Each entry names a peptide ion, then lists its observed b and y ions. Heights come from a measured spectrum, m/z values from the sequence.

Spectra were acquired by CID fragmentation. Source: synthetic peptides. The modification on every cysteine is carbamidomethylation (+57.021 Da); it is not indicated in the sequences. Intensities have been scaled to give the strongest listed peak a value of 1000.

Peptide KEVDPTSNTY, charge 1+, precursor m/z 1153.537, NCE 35
1) (357.213, 6) <b3>
2) (397.172, 13) <y3>
3) (472.240, 116) <b4>
4) (484.204, 44) <y4>
5) (569.293, 16) <b5>
6) (670.341, 68) <b6>
7) (682.304, 1000) <y6>
8) (757.373, 113) <b7>
9) (797.331, 64) <y7>
10) (871.416, 99) <b8>
11) (896.400, 18) <y8>
12) (972.463, 212) <b9>
13) (1025.442, 15) <y9>

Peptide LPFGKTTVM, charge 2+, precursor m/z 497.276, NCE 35
1) (150.058, 41) <y1>
2) (211.144, 59) <b2>
3) (249.127, 21) <y2>
4) (272.168, 2) <b5²⁺>
5) (290.162, 1) <y5²⁺>
6) (322.692, 2) <b6²⁺>
7) (350.174, 6) <y3>
8) (358.213, 32) <b3>
9) (373.216, 9) <b7²⁺>
10) (392.207, 72) <y7²⁺>
11) (415.234, 25) <b4>
12) (422.750, 116) <b8²⁺>
13) (440.733, 1000) <y8²⁺>
14) (451.222, 13) <y4>
15) (543.329, 12) <b5>
16) (579.317, 9) <y5>
17) (636.339, 87) <y6>
18) (644.377, 12) <b6>
19) (745.424, 23) <b7>
20) (783.407, 239) <y7>
21) (844.493, 144) <b8>
22) (880.460, 38) <y8>

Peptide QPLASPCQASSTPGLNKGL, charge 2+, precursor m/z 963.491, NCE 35
1) (317.218, 31) <y3>
2) (339.203, 12) <b3>
3) (410.240, 11) <b4>
4) (431.261, 68) <y4>
5) (487.269, 1) <y10²⁺>
6) (497.272, 25) <b5>
7) (544.345, 69) <y5>
8) (594.325, 15) <b6>
9) (601.367, 22) <y6>
10) (698.420, 1000) <y7>
11) (715.359, 299) <y14²⁺>
12) (754.355, 16) <b7>
13) (758.875, 216) <y15²⁺>
14) (794.393, 102) <y16²⁺>
15) (799.467, 155) <y8>
16) (850.935, 44) <y17²⁺>
17) (869.433, 16) <b17²⁺>
18) (882.414, 20) <b8>
19) (886.499, 101) <y9>
20) (897.944, 15) <b18²⁺>
21) (899.462, 65) <y18²⁺>
22) (953.451, 14) <b9>
23) (973.531, 109) <y10>
24) (1040.483, 14) <b10>
25) (1044.568, 107) <y11>
26) (1127.515, 11) <b11>
27) (1172.627, 32) <y12>
28) (1228.563, 103) <b12>
29) (1325.615, 3) <b13>
30) (1332.658, 19) <y13>
31) (1382.637, 4) <b14>
32) (1429.710, 332) <y14>
33) (1495.721, 24) <b15>
34) (1516.742, 119) <y15>
35) (1587.780, 29) <y16>
36) (1609.764, 10) <b16>
37) (1700.864, 12) <y17>
38) (1737.859, 1) <b17>

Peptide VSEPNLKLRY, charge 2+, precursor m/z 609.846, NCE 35
1) (182.081, 15) <y1>
2) (187.108, 14) <b2>
3) (316.150, 35) <b3>
4) (338.182, 73) <y2>
5) (346.726, 5) <y5²⁺>
6) (403.748, 22) <y6²⁺>
7) (413.203, 6) <b4>
8) (441.258, 5) <b8²⁺>
9) (451.266, 134) <y3>
10) (452.274, 1000) <y7²⁺>
11) (516.795, 100) <y8²⁺>
12) (519.309, 293) <b9²⁺>
13) (527.246, 32) <b5>
14) (560.311, 229) <y9²⁺>
15) (579.361, 153) <y4>
16) (640.330, 23) <b6>
17) (692.445, 56) <y5>
18) (768.425, 9) <b7>
19) (806.488, 28) <y6>
20) (881.509, 28) <b8>
21) (903.541, 421) <y7>
22) (1032.584, 32) <y8>
23) (1037.610, 13) <b9>
24) (1119.616, 20) <y9>

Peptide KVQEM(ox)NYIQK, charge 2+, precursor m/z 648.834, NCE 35
1) (228.171, 151) <b2>
2) (275.171, 298) <y2>
3) (316.657, 4) <b5²⁺>
4) (356.229, 122) <b3>
5) (373.679, 27) <b6²⁺>
6) (388.255, 285) <y3>
7) (406.702, 7) <y6²⁺>
8) (455.210, 211) <b7²⁺>
9) (485.272, 282) <b4>
10) (511.752, 43) <b8²⁺>
11) (535.253, 210) <y8²⁺>
12) (551.319, 189) <y4>
13) (575.782, 56) <b9²⁺>
14) (584.787, 256) <y9²⁺>
15) (632.307, 161) <b5>
16) (665.362, 267) <y5>
17) (746.350, 190) <b6>
18) (812.397, 488) <y6>
19) (909.413, 558) <b7>
20) (941.440, 557) <y7>
21) (1022.498, 1000) <b8>
22) (1069.498, 692) <y8>
23) (1150.556, 624) <b9>
24) (1168.567, 619) <y9>

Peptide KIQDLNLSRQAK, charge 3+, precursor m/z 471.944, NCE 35
1) (147.113, 14) <y1>
2) (218.150, 6) <y2>
3) (242.186, 14) <b2>
4) (243.140, 4) <b4²⁺>
5) (251.658, 1) <y4²⁺>
6) (295.174, 8) <y5²⁺>
7) (299.682, 1) <b5²⁺>
8) (346.208, 4) <y3>
9) (351.716, 26) <y6²⁺>
10) (356.703, 4) <b6²⁺>
11) (370.245, 8) <b3>
12) (408.738, 27) <y7²⁺>
13) (413.245, 6) <b7²⁺>
14) (456.761, 29) <b8²⁺>
15) (465.280, 231) <y8²⁺>
16) (485.272, 89) <b4>
17) (502.310, 12) <y4>
18) (522.793, 66) <y9²⁺>
19) (534.812, 9) <b9²⁺>
20) (586.823, 356) <y10²⁺>
21) (589.342, 67) <y5>
22) (598.356, 27) <b5>
23) (598.841, 27) <b10²⁺>
24) (634.359, 126) <b11²⁺>
25) (643.365, 1000) <y11²⁺>
26) (702.426, 26) <y6>
27) (712.399, 27) <b6>
28) (816.469, 14) <y7>
29) (825.483, 2) <b7>
30) (912.515, 2) <b8>
31) (929.553, 7) <y8>
32) (1044.580, 8) <y9>
33) (1068.616, 2) <b9>
34) (1172.638, 1) <y10>

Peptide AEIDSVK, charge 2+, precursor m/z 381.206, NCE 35
1) (147.113, 117) <y1>
2) (201.087, 1000) <b2>
3) (246.181, 2) <y2>
4) (281.166, 4) <y5²⁺>
5) (314.171, 122) <b3>
6) (333.213, 320) <y3>
7) (345.687, 10) <y6²⁺>
8) (429.198, 122) <b4>
9) (448.240, 3) <y4>
10) (516.230, 10) <b5>
11) (561.324, 148) <y5>
12) (615.298, 154) <b6>

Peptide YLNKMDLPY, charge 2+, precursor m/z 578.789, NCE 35
1) (182.081, 4) <y1>
2) (260.150, 1) <b4²⁺>
3) (277.155, 81) <b2>
4) (279.134, 797) <y2>
5) (325.670, 1) <b5²⁺>
6) (383.184, 1) <b6²⁺>
7) (383.694, 1) <y6²⁺>
8) (391.198, 18) <b3>
9) (392.218, 78) <y3>
10) (439.726, 7) <b7²⁺>
11) (488.252, 173) <b8²⁺>
12) (497.257, 4) <y8²⁺>
13) (507.245, 5) <y4>
14) (519.293, 26) <b4>
15) (638.285, 16) <y5>
16) (650.333, 18) <b5>
17) (765.360, 89) <b6>
18) (766.380, 55) <y6>
19) (878.444, 1000) <b7>
20) (880.423, 291) <y7>
21) (975.497, 3) <b8>
22) (993.507, 8) <y8>